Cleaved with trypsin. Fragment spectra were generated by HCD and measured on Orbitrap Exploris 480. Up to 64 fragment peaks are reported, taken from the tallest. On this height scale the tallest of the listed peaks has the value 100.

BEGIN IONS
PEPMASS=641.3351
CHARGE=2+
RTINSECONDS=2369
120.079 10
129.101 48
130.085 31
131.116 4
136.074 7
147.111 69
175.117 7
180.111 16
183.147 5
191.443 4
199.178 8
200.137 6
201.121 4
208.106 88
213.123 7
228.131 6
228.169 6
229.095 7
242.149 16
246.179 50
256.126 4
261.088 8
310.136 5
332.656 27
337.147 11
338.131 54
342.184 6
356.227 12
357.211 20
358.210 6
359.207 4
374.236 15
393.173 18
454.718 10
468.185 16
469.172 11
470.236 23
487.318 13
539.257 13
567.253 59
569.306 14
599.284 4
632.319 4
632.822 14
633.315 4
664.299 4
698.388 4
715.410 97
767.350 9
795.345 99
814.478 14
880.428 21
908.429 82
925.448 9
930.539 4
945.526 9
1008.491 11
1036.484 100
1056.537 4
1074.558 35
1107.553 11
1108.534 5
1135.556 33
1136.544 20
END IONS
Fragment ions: no ion series assigned
Candidates: unknown
Observed mass: 1280.656 Da